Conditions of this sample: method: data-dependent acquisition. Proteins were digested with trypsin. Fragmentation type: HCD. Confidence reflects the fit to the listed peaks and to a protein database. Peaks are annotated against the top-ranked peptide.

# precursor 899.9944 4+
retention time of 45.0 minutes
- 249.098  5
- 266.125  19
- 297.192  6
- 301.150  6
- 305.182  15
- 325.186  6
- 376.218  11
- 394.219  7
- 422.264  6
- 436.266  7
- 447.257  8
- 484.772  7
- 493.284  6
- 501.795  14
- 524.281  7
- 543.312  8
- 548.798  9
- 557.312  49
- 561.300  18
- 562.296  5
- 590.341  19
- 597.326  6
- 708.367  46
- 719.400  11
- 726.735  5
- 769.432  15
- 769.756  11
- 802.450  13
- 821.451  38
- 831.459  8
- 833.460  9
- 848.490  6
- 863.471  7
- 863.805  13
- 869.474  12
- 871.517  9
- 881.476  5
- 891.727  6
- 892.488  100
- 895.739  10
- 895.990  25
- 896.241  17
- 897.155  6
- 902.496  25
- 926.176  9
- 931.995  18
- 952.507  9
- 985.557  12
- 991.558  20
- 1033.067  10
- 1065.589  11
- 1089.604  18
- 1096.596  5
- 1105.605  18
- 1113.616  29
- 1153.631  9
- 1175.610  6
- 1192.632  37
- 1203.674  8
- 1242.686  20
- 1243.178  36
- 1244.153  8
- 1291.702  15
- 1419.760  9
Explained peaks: 305.182 = y3 +TGK; 376.218 = y4 +A; 447.257 = y5 +A; 561.300 = y6 +N; 708.367 = y7 +F; 821.451 = y8 +I; 892.488 = y9 +A; 991.558 = y10 +V; 1105.605 = y11 +N; 1192.632 = y12 +S; 1291.702 = y13 +V; 1419.760 = y14 +Q; 802.450 = y16^2 +AI; 1242.686 = y25^2; 266.125 = b2 +HQ; 394.219 = b3 +K; 590.341 = b5 +PV; 871.517 = b8 +PAL; 436.266 = b8^2; 985.557 = b9 +N; 493.284 = b9^2; 1113.616 = b10 +Q; 557.312 = b10^2; 719.400 = b14^2; 833.460 = b16^2 +VE; 1033.067 = b20^2; 1089.604 = b21^2 +I; 726.735 = b21^3; 1153.631 = b22^2 +Q; 769.432 = b22^3; 831.459 = b24^3 +VS; 869.474 = b25^3 +N; 926.176 = b27^3 +VA; 1175.610 = y12-NH3; 249.098 = b2-NH3; 484.772 = b9-NH3^2; 1096.596 = b10-NH3; 548.798 = b10-NH3^2; 597.326 = b11-NH3^2; 895.739 = precursor-NH3^4; 301.150 = internal VSN; 325.186 = internal PGGI; 524.281 = internal PALNQ; 895.990 = precursor-NH3^4 iso1; 896.241 = precursor-NH3^4 iso2; 1243.178 = y25^2 iso1
Top candidate: HQKPVPALNQPGGIVEKEAAIQVSNVAIFNAATGK (confidence 0.99)
Modified residues: none
Calculated mass: 3595.9475 Da
Share of listed intensity explained: 82%
Neutral mass: 3595.948 Da
Order not shown by the fragments: H1-Q2, P4-V5, P6-L8, P11-I14, V15-E16, K17-A19, T33-K35